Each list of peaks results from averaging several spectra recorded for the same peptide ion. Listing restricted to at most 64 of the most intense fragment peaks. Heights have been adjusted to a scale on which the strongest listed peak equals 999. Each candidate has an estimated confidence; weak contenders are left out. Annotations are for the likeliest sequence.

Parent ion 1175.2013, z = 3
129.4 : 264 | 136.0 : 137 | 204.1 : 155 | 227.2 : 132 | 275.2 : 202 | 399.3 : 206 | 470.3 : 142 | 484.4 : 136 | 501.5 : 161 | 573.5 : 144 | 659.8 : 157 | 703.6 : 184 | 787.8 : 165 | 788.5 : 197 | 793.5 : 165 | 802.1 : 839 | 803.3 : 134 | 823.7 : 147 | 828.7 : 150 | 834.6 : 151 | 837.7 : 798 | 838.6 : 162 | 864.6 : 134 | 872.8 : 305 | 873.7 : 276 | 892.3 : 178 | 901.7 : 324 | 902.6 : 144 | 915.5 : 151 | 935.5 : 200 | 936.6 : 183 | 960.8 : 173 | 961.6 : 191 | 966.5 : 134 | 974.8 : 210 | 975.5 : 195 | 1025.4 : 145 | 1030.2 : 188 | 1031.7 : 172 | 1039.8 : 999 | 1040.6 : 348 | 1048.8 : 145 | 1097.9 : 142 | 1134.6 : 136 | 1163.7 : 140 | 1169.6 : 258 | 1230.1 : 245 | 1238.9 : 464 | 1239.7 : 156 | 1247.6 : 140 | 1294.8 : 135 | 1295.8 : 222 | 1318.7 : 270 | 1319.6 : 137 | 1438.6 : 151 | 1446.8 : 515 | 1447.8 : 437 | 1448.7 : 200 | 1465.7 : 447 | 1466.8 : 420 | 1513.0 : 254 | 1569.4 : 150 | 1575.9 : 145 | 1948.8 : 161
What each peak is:
204.1 → y2 +GK
275.2 → y3 +A
501.5 → y5 +LL
703.6 → y7 +SD
834.6 → y8 +M
935.5 → y9 +T
1048.8 → y10 +I
1163.7 → y11 +D
1446.8 → y13 +PW
1575.9 → y14 +E
788.5 → y14++
961.6 → y18++
1030.2 → y19++ +H
1247.6 → b12
1318.7 → b13 +A
659.8 → b13++
1465.7 → b14 +F
802.1 → b15++ +H
837.7 → b16++ +A
872.8 → b17++ +A
901.7 → b18++ +G
1948.8 → b19 +F
1039.8 → b20++ +E
787.8 → b22+++ +PW
1238.9 → b23++ +D
484.4 → y5-NH3
1169.6 → p-H2O+++
1319.6 → b13 isotope
1447.8 → y13 isotope
1466.8 → b14 isotope
Putative IDs:
#1 EEGSNGDREMAAAFHAAGFEPWDITMSDLLAGK (confident)
PTMs: none
Theoretical neutral mass: 3522.5820 Da
Explained intensity: 60%
Cleavages seen: 17 of 32

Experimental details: Origin (species): Zea mays. The peptide ions were fragmented by HCD. MS2 resolution: low (0.5 m/z tolerance).